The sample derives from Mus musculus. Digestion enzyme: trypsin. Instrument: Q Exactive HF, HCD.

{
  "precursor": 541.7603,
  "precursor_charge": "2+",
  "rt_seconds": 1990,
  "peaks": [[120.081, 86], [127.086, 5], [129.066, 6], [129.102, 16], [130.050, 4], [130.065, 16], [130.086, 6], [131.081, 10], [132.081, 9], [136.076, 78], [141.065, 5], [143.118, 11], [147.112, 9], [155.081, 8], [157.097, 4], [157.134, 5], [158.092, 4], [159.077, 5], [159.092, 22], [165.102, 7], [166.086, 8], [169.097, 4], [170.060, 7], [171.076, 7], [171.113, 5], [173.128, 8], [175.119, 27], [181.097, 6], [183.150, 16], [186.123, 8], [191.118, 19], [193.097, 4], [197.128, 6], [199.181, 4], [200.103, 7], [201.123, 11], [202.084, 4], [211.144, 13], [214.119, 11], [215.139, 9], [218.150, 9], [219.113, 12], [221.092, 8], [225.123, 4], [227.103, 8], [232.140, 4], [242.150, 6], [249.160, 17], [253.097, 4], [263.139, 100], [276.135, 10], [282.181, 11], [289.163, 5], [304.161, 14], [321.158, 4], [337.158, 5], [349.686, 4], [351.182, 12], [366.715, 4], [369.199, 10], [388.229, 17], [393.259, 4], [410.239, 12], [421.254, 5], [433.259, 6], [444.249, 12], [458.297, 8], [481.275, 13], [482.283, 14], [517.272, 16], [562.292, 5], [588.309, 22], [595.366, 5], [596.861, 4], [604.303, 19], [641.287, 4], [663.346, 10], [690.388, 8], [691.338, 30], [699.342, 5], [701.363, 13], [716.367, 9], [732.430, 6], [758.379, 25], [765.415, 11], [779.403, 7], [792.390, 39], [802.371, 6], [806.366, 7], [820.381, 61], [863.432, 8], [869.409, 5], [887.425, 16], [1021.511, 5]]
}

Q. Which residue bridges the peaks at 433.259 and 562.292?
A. Spacing 129.033 -> glutamate (E), residue mass 129.043.

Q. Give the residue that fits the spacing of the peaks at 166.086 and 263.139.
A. A residue mass of 97.053, that of proline (P), matches the observed gap of 97.053.

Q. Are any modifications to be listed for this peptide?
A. No reportable modification.

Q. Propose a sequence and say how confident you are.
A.
1. YLREEEPF (99%)

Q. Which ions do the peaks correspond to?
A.
* 120.081 = F immonium
* 136.076 = Y immonium
* 166.086 = y1
* 249.160 = a2
* 263.139 = y2
* 433.259 = b3
* 562.292 = b4
* 663.346 = a5
* 691.338 = b5
* 792.390 = a6
* 802.371 = b6-H2O
* 806.366 = y6
* 820.381 = b6

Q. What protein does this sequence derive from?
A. 3-hydroxyisobutyrate dehydrogenase, mitochondrial (Hibadh, Q99L13), residues 328 to 335.

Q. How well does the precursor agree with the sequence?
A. Theory gives m/z 541.7613; the error is then -1.8 ppm.